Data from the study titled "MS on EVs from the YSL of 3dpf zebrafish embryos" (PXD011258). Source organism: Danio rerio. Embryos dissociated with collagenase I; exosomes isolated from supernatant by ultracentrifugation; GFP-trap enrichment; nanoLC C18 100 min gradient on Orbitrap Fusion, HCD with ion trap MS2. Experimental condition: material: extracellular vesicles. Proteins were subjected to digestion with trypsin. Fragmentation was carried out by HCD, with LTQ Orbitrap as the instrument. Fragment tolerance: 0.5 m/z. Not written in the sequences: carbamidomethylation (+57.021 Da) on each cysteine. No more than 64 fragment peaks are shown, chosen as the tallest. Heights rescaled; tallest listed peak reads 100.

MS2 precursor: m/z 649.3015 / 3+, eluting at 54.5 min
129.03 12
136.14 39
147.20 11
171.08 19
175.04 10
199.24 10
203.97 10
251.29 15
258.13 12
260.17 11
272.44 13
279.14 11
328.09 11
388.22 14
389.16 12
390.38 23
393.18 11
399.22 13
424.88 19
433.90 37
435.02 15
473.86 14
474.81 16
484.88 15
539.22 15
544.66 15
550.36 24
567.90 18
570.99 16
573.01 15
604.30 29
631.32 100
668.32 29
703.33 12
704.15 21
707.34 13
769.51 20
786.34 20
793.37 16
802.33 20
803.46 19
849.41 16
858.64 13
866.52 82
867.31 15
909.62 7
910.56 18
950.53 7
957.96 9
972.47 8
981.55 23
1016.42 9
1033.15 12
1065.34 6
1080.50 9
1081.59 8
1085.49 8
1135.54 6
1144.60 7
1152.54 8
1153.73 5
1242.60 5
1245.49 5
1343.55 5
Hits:
1) VPMGNM(+15.99)GVYDPTEIHNR 0.65
2) VPM(+15.99)GNMGVYDPTEIHNR 0.35
The fragments leave the site open.
Source protein: Protein cornichon homolog 4 isoform X2 (cnih4, A0A8N7T6U1) | Position in protein: 88-104 | Precursor neutral mass: 1944.883 Da
Labelled peaks for the leading candidate: [(175.04, "y1"), (539.22, "y4"), (668.32, "y5"), (769.51, "y6"), (866.52, "y7"), (433.90, "y7++"), (981.55, "y8"), (1144.60, "y9"), (573.01, "y9++"), (703.33, "b7"), (802.33, "b8"), (1080.50, "b10"), (849.41, "y7-NH3"), (328.09, "b3 or y8+++"), (136.14, "Y immonium")]